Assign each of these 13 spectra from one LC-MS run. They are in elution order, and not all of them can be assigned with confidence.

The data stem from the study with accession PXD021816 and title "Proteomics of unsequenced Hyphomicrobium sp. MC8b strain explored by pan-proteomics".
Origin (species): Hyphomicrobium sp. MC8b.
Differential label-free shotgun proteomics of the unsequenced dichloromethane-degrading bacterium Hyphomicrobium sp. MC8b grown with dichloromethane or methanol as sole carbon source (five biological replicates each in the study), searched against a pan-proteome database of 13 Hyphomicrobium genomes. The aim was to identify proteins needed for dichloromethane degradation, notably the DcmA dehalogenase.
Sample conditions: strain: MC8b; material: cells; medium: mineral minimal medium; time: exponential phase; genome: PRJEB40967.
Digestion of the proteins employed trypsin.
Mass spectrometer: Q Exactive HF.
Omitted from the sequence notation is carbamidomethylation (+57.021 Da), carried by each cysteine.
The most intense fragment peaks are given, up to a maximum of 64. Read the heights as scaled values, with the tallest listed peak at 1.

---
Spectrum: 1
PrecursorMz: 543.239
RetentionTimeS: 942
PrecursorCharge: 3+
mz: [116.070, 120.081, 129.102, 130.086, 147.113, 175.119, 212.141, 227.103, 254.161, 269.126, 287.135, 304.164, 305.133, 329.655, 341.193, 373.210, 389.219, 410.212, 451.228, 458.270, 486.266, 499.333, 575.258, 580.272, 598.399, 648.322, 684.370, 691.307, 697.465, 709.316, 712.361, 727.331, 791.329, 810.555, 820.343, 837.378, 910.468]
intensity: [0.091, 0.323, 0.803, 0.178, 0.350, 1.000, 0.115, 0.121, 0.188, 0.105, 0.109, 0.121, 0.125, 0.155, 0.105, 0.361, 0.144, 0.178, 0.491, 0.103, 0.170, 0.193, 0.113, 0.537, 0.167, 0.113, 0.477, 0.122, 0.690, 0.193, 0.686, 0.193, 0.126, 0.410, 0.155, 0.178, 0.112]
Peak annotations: 175.119 = y1 +R | 304.164 = y2 +E | 451.228 = y3 +F | 580.272 = y4 +E | 709.316 = y5 +E | 837.378 = y6 +Q | 341.193 = b3 +RP(ox)A | 575.258 = b5 +SM(ox) | 791.329 = b7 +TD | 287.135 = y2-NH3 | 691.307 = y5-H2O | 820.343 = y6-NH3 | 410.212 = b4-H2O | 329.655 = b6-H2O(2+) | 120.081 = F immonium
Possible peptides:
- RP(ox)ASM(ox)TDQEEFER, moderate
Neutral mass: 1626.695 Da

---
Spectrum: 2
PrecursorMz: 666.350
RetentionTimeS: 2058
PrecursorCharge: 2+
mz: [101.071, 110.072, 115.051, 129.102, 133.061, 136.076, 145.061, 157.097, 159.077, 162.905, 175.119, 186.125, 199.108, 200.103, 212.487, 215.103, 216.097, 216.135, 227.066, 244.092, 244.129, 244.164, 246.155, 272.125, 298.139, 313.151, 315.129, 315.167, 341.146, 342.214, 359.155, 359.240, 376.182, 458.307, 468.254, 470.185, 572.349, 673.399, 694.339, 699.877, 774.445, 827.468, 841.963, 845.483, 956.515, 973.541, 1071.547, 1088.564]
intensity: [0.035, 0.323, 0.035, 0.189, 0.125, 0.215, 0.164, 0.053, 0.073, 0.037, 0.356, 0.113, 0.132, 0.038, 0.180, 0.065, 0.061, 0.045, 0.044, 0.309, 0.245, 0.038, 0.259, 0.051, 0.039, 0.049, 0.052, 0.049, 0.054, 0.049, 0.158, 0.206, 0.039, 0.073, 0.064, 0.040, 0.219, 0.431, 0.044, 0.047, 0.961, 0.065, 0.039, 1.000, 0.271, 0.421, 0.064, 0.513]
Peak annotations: none made
Possible peptides: no confident match
Neutral mass: 1330.685 Da

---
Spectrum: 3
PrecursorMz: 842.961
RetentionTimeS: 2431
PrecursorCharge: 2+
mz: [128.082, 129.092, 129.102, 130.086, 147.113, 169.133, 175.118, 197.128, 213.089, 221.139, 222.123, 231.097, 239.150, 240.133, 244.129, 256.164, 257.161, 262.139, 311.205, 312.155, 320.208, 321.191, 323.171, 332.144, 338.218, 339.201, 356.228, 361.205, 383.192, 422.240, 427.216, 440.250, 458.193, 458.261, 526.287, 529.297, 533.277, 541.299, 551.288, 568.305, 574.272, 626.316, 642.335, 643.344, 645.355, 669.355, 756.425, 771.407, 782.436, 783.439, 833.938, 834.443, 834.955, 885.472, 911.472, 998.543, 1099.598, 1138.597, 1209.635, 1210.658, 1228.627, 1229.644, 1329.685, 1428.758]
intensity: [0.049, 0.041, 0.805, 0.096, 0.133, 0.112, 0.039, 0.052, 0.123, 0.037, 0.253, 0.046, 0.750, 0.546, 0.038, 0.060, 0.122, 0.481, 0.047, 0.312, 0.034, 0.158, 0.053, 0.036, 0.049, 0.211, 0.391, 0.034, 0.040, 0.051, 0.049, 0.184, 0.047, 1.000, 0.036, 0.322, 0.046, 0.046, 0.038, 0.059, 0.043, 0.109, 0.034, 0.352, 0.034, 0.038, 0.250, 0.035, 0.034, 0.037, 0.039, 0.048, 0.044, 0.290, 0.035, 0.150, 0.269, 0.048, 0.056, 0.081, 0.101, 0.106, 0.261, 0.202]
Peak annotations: none made
Possible peptides: no peptide assigned
Neutral mass: 1683.907 Da

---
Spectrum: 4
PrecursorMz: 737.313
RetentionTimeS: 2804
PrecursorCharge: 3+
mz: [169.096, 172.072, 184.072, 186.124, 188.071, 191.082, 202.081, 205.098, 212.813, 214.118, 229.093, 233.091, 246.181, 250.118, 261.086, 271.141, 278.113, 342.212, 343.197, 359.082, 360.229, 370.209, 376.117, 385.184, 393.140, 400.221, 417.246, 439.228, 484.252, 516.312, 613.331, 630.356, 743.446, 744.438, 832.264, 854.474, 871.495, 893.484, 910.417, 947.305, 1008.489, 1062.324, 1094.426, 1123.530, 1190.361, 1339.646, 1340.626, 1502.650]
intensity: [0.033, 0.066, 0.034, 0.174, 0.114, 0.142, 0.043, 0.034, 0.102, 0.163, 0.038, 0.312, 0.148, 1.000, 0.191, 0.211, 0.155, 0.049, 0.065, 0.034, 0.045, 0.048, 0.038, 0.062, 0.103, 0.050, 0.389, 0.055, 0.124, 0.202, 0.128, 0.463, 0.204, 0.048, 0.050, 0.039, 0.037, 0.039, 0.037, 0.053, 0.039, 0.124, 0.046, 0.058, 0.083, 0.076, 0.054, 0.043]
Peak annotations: 246.181 = y2 +VK | 360.229 = y3 +N | 417.246 = y4 +G | 516.312 = y5 +V | 630.356 = y6 +N | 743.446 = y7 +I | 871.495 = y8 +Q | 1008.489 = y9 +D(na) | 1123.530 = y10 +D | 1502.650 = y13 +YSE | 278.113 = b2 +NY | 393.140 = b3 +D | 342.212 = y3-H2O | 343.197 = y3-NH3 | 400.221 = y4-NH3 | 613.331 = y6-NH3 | 854.474 = y8-NH3 | 261.086 = b2-NH3 | 376.117 = b3-NH3 | 250.118 = a2 | 172.072 = internal GN | 184.072 = internal SN-H2O | 186.124 = internal NV-CO | 202.081 = internal SN | 214.118 = internal NV | 229.093 = internal NN | 271.141 = internal NVG | 370.209 = internal VGNV | 385.184 = internal NVGN
Possible peptides:
- NYDSNNYSEDDQINVGNVK + a sodium ion in place of a proton (+21.982 Da) (site open), strong
Neutral mass: 2208.917 Da

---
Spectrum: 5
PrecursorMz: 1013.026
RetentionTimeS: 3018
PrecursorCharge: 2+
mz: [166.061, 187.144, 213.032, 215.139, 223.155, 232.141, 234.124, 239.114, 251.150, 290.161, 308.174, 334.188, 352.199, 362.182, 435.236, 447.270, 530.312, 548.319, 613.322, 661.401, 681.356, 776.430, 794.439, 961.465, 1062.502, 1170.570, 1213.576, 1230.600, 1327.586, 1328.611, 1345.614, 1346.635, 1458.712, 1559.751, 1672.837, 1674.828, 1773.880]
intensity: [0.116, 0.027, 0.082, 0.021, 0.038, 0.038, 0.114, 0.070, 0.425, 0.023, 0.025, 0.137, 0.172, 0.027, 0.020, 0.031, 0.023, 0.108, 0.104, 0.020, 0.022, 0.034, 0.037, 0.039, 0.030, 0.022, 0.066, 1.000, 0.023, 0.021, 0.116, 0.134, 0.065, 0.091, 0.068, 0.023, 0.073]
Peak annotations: 232.141 = y2 +GR | 613.322 = y5 +PFH | 961.465 = y8 +GYQ | 1062.502 = y9 +T | 1230.600 = y11 +PA | 1345.614 = y12 +D | 1458.712 = y13 +I | 1559.751 = y14 +T | 1672.837 = y15 +L | 1773.880 = y16 +T | 251.150 = b2 +IH | 352.199 = b3 +T | 794.439 = b7 | 1213.576 = y11-NH3 | 1328.611 = y12-NH3 | 334.188 = b3-H2O | 447.270 = b4-H2O | 548.319 = b5-H2O | 661.401 = b6-H2O | 776.430 = b7-H2O | 223.155 = a2 | 187.144 = internal TL-CO | 215.139 = internal TL | 239.114 = internal HT
Possible peptides:
- IHTLTIDPATGYQPFHGR via the M+1 peak, very strong
Matched intensity: 81% | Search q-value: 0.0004 | Neutral mass: 2024.037 Da (M+1 peak)

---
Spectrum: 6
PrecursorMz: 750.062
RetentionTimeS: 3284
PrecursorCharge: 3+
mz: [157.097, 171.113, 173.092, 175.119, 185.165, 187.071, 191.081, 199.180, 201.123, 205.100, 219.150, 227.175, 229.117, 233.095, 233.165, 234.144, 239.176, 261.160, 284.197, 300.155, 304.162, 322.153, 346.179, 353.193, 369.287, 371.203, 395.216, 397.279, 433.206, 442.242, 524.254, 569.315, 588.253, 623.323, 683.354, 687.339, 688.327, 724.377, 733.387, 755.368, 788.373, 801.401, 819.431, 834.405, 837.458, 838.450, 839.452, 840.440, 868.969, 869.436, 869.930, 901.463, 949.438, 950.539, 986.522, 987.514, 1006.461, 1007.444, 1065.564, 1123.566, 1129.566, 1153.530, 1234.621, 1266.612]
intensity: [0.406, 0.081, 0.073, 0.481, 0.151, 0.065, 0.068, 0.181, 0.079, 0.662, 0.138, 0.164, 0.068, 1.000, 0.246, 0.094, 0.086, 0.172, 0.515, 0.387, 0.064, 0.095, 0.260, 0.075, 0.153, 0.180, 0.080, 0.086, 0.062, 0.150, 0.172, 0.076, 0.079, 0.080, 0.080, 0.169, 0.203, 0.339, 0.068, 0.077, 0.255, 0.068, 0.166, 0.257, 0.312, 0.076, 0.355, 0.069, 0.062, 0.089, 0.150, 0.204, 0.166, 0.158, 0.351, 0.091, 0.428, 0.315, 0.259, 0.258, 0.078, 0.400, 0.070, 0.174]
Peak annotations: 175.119 = y1 +R | 304.162 = y2 +E | 569.315 = y4 +HK | 683.354 = y5 +N | 839.452 = y7 +GV | 986.522 = y8 +F | 1123.566 = y9 +H | 755.368 = y12(2+) +EEQ | 171.113 = b2 +LG | 284.197 = b3 +L | 397.279 = b4 +L | 733.387 = b13(2+) | 1234.621 = y10-NH3 | 724.377 = b13-H2O(2+) | 369.287 = a4
Possible peptides:
- LGLLIIDEEQHFGVNHKER via the M+1 peak, moderate
- LGLLIIDEEQ(deam)HFGVNHKER, very weak
The 1 Da shift has two readings: isotope or deamidation.
Neutral mass: 2247.164 Da (M+1 peak)

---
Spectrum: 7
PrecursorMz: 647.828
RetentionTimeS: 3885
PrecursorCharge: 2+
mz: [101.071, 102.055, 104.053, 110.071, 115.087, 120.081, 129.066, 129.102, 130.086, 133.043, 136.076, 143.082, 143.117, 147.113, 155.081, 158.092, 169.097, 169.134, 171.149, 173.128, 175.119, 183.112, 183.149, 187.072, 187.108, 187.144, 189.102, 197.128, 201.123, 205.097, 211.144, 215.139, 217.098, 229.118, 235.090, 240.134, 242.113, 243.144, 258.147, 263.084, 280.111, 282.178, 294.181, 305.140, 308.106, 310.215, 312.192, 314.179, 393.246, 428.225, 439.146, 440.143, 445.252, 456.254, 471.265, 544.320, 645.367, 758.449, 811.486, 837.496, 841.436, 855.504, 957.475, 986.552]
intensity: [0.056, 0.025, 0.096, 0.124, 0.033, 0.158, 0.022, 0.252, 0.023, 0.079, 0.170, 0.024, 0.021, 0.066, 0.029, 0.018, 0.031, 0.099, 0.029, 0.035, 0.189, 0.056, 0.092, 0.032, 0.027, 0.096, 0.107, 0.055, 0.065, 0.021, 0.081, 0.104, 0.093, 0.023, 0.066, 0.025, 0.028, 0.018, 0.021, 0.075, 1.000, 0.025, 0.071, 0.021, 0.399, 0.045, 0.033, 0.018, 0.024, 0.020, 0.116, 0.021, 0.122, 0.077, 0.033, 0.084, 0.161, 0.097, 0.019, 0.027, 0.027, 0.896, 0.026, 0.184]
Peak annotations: 175.119 = y1 +R | 445.252 = y5 | 544.320 = y6 +V | 645.367 = y7 +T | 758.449 = y8 +L | 855.504 = y9 +P | 986.552 = y10 +M | 308.106 = b2 +CF | 439.146 = b3 +M | 158.092 = y1-NH3 | 314.179 = y3-NH3 | 428.225 = y5-NH3 | 837.496 = y9-H2O | 133.043 = a1 | 280.111 = a2 | 173.128 = internal TV-CO | 183.112 = internal TV-H2O | 183.149 = internal PL-CO | 187.144 = internal LT-CO | 197.128 = internal LT-H2O | 201.123 = internal TV | 211.144 = internal PL | 215.139 = internal LT | 240.134 = internal TVG-H2O | 258.147 = internal TVG | 294.181 = internal PLT-H2O | 312.192 = internal PLT | 104.053 = M immonium | 120.081 = F immonium
Possible peptides:
- CFMPLTVGGGVR via the M+1 peak, very strong
Matched intensity: 71% | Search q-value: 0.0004 | Neutral mass: 1293.641 Da (M+1 peak)

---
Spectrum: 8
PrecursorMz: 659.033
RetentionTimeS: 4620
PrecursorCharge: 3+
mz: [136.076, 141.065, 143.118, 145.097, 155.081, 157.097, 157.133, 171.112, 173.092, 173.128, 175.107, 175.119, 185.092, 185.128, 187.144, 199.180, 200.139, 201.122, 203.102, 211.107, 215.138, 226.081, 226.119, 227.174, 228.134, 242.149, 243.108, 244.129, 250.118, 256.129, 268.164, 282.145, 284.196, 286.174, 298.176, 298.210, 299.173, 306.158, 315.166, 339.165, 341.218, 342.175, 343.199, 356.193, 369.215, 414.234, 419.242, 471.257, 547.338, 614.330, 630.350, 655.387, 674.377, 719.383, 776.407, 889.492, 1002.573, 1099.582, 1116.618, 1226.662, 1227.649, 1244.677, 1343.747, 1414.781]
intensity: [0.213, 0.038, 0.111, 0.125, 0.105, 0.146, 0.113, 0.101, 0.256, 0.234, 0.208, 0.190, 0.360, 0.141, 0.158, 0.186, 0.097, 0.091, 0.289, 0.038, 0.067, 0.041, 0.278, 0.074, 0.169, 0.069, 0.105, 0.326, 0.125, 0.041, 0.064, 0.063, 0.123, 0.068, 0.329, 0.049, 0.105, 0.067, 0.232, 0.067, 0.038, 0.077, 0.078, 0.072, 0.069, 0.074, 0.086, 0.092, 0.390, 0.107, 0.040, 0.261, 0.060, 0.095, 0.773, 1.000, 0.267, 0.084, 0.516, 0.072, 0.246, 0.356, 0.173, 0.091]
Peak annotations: 175.119 = y1 +R | 306.158 = y2 +M | 419.242 = y3 +L | 547.338 = y4 +K | 719.383 = y6 +GD | 776.407 = y7 +G | 889.492 = y8 +L | 1002.573 = y9 +I | 1116.618 = y10 +N | 1244.677 = y11 +Q | 1343.747 = y12 +V | 1414.781 = y13 +A | 203.102 = b2 +TT | 630.350 = b7 | 1099.582 = y10-NH3 | 1226.662 = y11-H2O | 1227.649 = y11-NH3 | 614.330 = y11-NH3(2+) | 185.092 = b2-H2O | 298.176 = b3-H2O | 369.215 = b4-H2O | 175.107 = a2 | 143.118 = internal AV-CO | 145.097 = internal AT-CO | 155.081 = internal AT-H2O | 157.133 = internal IA-CO | 171.112 = internal AV | 173.092 = internal AT | 185.128 = internal IA | 187.144 = internal TI-CO | 199.180 = internal IL-CO | 200.139 = internal VQ-CO | 215.138 = internal TI | 227.174 = internal IL | 228.134 = internal VQ | 242.149 = internal AAV | 243.108 = internal QN | 244.129 = internal DK | 268.164 = internal TIA-H2O | 284.196 = internal ILG | 286.174 = internal TIA | 299.173 = internal AVQ | 315.166 = internal ATAA | 341.218 = internal NIL | 342.175 = internal VQN | 343.199 = internal TAAV | 356.193 = internal QNI | 414.234 = internal GDKL
Possible peptides:
- TTIATAAVQNILGGDKLMR via the M+2 peak, very strong
Matched intensity: 83% | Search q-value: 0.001 | Neutral mass: 1974.077 Da (M+2 peak)

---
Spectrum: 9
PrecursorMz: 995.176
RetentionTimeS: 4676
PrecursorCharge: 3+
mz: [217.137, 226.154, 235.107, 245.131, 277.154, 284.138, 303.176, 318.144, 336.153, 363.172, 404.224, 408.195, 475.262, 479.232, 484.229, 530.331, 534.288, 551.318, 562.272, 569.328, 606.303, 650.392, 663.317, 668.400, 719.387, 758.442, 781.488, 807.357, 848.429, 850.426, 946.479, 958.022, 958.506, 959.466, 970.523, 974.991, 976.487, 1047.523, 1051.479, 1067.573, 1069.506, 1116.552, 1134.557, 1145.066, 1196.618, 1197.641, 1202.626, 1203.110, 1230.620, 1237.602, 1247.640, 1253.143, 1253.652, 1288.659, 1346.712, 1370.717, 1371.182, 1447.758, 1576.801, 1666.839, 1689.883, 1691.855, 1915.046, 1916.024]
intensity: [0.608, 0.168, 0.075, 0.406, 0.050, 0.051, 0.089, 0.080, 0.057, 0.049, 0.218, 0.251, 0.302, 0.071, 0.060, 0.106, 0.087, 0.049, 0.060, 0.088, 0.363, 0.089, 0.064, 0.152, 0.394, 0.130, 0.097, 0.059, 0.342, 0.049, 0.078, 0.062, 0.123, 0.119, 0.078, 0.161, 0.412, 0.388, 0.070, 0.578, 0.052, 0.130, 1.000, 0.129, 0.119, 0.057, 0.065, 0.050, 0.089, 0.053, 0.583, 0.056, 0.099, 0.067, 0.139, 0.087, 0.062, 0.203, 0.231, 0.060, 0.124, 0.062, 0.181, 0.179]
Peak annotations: 303.176 = y2 +QR | 404.224 = y3 +T | 475.262 = y4 +A | 1447.758 = y13 | 1576.801 = y14 +E | 1689.883 = y15 +L | 1915.046 = y17 +PK | 958.022 = y17(2+) | 1202.626 = y22(2+) | 1253.143 = y23(2+) +T | 1288.659 = y24(2+) +A | 245.131 = b2 +ML | 408.195 = b3 +Y | 479.232 = b4 +A | 562.272 = b5-H2O | 663.317 = b6-H2O | 1051.479 = b10-H2O | 1116.552 = b21-NH3(2+) | 217.137 = a2 | 318.144 = internal YAT-H2O | 336.153 = internal YAT | 1253.652 = y23(2+) M+1
Possible peptides:
- MLYATTGTETPKLEAVISAQE(me)LM(ox)ATQR, very weak
Neutral mass: 2982.506 Da

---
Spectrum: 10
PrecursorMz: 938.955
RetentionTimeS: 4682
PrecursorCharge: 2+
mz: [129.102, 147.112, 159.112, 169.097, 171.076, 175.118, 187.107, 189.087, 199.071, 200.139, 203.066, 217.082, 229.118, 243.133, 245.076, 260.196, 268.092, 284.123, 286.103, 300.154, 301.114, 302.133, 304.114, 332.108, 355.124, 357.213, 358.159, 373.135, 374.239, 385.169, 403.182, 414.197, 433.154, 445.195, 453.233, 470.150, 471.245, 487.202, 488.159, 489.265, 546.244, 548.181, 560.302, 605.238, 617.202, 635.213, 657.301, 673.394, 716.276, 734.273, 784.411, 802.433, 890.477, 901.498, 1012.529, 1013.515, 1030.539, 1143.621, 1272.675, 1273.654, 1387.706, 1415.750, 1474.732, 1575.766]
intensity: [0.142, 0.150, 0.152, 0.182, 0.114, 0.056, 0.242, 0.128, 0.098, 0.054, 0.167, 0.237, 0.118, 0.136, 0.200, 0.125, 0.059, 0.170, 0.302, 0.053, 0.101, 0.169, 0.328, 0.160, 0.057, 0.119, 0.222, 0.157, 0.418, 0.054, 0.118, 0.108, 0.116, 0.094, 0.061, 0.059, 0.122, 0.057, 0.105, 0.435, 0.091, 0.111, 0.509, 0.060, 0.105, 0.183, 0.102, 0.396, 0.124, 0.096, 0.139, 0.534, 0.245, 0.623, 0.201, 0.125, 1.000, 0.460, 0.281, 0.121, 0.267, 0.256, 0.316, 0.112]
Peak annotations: none made
Possible peptides: not identified
Neutral mass: 1875.895 Da

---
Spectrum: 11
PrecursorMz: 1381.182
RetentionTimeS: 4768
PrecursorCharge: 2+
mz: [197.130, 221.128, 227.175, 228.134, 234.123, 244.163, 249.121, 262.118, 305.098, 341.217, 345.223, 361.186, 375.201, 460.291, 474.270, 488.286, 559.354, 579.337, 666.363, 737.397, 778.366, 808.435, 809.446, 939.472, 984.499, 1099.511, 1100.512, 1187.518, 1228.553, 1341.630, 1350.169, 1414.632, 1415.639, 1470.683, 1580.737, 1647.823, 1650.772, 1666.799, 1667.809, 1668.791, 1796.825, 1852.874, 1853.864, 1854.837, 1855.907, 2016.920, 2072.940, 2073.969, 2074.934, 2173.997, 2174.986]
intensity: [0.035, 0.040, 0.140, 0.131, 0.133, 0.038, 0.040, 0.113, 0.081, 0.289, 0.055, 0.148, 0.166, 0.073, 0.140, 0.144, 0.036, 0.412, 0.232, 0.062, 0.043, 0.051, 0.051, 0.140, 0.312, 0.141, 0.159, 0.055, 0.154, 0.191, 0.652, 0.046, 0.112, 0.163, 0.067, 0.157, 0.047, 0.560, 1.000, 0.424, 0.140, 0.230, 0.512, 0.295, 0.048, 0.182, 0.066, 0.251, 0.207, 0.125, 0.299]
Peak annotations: 345.223 = y3 +GIR | 579.337 = y5 +PH | 666.363 = y6 +S | 737.397 = y7 +A | 808.435 = y8 +A | 939.472 = y9 +M | 1099.511 = y10 +C | 1228.553 = y11 +E | 1341.630 = y12 +L | 1470.683 = y13 +E | 1666.799 = y15 +PV | 1852.874 = y17 +GE | 2072.940 = y19 +GY | 2173.997 = y20 +T | 227.175 = b2 +IL | 341.217 = b3 +N | 488.286 = b4 +F | 460.291 = a4 | 361.186 = internal NFV | 375.201 = internal LNF | 474.270 = internal LNFV | 1100.512 = y10 M+1 | 1667.809 = y15 M+1 | 1853.864 = y17 M+1 | 2174.986 = y20 M+1
Possible peptides:
- ILNFVTGYGEPVELECMAASPHGIR via the M+1 peak, very strong
Matched intensity: 60% | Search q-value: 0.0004 | Neutral mass: 2760.349 Da (M+1 peak)

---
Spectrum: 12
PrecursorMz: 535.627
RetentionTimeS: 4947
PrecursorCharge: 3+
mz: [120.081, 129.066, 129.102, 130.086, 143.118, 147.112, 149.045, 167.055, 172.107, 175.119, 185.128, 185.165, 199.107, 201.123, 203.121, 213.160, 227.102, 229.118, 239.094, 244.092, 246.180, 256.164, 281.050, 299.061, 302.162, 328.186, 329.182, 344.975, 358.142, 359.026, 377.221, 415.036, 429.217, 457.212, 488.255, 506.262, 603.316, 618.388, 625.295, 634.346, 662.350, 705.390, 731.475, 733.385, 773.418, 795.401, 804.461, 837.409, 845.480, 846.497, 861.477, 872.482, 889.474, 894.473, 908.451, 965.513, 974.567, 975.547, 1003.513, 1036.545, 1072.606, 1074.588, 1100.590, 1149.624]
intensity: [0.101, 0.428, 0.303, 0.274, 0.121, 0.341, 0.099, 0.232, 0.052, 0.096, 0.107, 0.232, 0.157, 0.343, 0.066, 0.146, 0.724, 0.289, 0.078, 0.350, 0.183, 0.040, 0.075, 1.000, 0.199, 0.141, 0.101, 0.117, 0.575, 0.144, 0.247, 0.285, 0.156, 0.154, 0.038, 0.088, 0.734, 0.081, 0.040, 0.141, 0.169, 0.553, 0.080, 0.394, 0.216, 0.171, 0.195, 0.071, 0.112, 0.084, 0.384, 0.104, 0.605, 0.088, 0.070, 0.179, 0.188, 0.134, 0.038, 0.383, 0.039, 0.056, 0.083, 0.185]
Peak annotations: none made
Possible peptides: not identified
Neutral mass: 1603.859 Da

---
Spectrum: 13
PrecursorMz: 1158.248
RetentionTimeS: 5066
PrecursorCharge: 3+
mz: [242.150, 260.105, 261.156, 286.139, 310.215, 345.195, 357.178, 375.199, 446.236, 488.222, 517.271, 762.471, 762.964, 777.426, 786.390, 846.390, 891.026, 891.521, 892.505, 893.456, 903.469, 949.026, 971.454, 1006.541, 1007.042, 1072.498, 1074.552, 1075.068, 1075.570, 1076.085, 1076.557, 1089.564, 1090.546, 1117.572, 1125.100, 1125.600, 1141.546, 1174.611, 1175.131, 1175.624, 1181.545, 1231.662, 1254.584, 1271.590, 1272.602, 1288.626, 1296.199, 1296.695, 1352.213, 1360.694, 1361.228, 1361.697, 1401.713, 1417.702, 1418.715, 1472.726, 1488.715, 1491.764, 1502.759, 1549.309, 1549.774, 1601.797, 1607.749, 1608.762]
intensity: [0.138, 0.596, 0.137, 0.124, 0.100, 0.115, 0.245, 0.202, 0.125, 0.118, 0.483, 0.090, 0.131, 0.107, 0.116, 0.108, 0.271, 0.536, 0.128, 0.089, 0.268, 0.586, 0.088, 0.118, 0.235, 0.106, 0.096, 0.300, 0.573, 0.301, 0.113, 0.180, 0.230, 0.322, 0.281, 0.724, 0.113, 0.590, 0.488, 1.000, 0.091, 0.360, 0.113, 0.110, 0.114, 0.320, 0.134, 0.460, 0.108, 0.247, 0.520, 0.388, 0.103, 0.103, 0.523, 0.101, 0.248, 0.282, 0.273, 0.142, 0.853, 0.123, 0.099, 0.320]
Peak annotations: 261.156 = y2 +NK | 375.199 = y3 +N | 446.236 = y4 +A | 517.271 = y5 +A | 777.426 = y7 +FI | 1117.572 = y10 +PQD | 1288.626 = y12 +NG | 1401.713 = y13 +L | 1601.797 = y15 +EA | 242.150 = b2 +LQ | 846.390 = b8 | 1271.590 = y12-NH3 | 1361.697 = y26-H2O(2+) | 1272.602 = y12-NH3 M+1
Possible peptides:
- LQSQSTSNPSSIVQWAGVEALNGPQDFIAANNK via the M+1 peak, strong
Matched intensity: 17% | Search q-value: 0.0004 | Neutral mass: 3471.722 Da (M+1 peak)